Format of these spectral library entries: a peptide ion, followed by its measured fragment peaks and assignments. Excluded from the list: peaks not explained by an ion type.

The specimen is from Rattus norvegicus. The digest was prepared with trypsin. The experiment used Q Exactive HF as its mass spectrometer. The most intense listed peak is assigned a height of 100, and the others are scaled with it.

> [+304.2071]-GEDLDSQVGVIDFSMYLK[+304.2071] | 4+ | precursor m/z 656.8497
120.081	24	imm F
136.076	54	imm Y
157.097	5	internal-VG
185.056	4	internal-DS-18
201.123	3	internal-DL-28
203.066	4	internal-DS
216.098	10	internal-SQ
229.118	11	internal-DL
235.108	4	internal-FS
256.166	3	internal-VGV
305.214	5	whole tag
328.187	3	internal-VID
332.124	6	internal-DFS-18
350.135	4	internal-DFS
362.236	4	b1
385.208	5	internal-GVID
451.320	100	y1
491.279	12	b2
564.404	72	y2
588.295	4	b3-18
606.305	87	b3
701.379	3	b4-18
719.389	50	b4
727.468	45	y3
816.403	4	b5-18
834.416	75	b5
858.507	14	y4
893.453	3	a6
903.437	17	b6-18
921.448	25	b6
945.540	15	y5
1021.512	4	a7
1031.496	25	b7-18
1049.507	39	b7
1092.610	5	y6
1130.562	7	b8-18
1148.575	26	b8
1187.580	7	b9-18
1205.597	28	b9
1207.634	6	y7
1286.650	3	b10-18
1304.665	12	b10
ID confidence: 0.99

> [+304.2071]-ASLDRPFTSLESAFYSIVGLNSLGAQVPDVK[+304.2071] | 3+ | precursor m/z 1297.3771
213.087	2	internal-PD
257.124	2	internal-GAQ
305.214	2	whole tag
348.256	2	a1
376.251	2	b1
381.737	2	y4^2
451.320	17	y1
550.388	15	y2
665.416	2	y3
691.394	6	b4
744.456	2	y4-18
762.468	100	y4
847.495	3	b5
861.535	15	y5
972.570	4	y6-17
989.593	7	y6
1060.633	5	y7
1117.653	14	y8
1230.162	4	b20^2
1317.770	4	y10
1431.812	3	y11
1521.820	8	b11
1601.917	4	y13
1608.854	5	b12
1661.878	3	b13-18
1679.892	20	b13
1700.992	2	y14
1798.964	5	a14
1826.959	32	b14
1962.025	6	a15
1990.023	26	b15
2059.045	35	b16-18
2077.055	55	b16
2162.147	8	a17
2172.129	29	b17-18
2190.142	21	b17
2261.218	2	a18
2289.207	29	b18
2346.229	26	b19
2573.357	9	b21
2642.378	5	b22-18
2660.388	7	b22
2830.498	6	b24
3029.587	5	b26
ID confidence: 0.99

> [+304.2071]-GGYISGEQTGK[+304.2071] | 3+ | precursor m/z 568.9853
117.066	2	internal-SG-28
136.076	7	imm Y
141.066	3	internal-TG-18
145.061	8	internal-SG
159.076	7	internal-TG
187.071	12	internal-GE
212.103	3	internal-QT-18
226.163	2	y1^2
230.114	2	internal-QT
240.098	5	internal-EQ-18
254.674	3	y2^2
258.109	3	internal-EQ
274.103	9	internal-SGE
305.214	10	whole tag
315.130	2	internal-GEQ
362.236	3	b1
419.257	16	b2
451.320	22	y1
508.341	64	y2
554.326	23	a3
582.320	100	b3
591.378	3	y3-18
609.389	43	y3
667.410	12	a4
695.405	47	b4
719.438	12	y4-18
720.421	11	y4-17
737.447	9	y4
754.443	3	a5
764.426	13	b5-18
782.437	26	b5
821.446	9	b6-18
839.458	25	b6
848.481	2	y5-18
940.506	7	a7
950.493	2	b7-18
968.500	21	b7
ID confidence: 0.99